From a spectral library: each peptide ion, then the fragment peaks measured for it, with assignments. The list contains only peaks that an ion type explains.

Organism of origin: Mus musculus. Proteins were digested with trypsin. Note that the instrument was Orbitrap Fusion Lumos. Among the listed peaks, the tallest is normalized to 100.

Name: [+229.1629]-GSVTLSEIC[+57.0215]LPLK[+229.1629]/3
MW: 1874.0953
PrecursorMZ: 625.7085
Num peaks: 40
133.043 12 Imm-C(cam)
183.150 9 internal LP-28
189.087 2 internal SE-28
197.129 3 internal TL-18
199.072 6 internal SE-18
211.144 2 internal LP
215.139 2 internal TL
217.082 6 internal SE
230.171 18 tag ion
246.128 9 internal IC[+57.0215]-28
274.123 4 internal IC[+57.0215]
287.193 2 b1
293.711 12 y3^2
374.225 6 b2
376.277 49 y1
443.248 3 internal LSEI
445.298 5 a3
473.293 18 b3
489.361 27 y2
530.315 3 y12^3
546.346 2 a4
556.331 13 b4-18
568.404 2 y3-18
574.341 41 b4
586.414 100 y3
659.431 6 a5
669.415 6 b5-18
687.425 28 b5
699.498 10 y4
746.462 3 a6
756.447 22 b6-18
774.458 24 b6
859.528 7 y5
875.505 10 a7
885.490 12 b7-18
903.500 59 b7
988.589 3 a8
1016.584 13 b8
1148.619 3 a9
1176.615 3 b9
Est. probability: 99%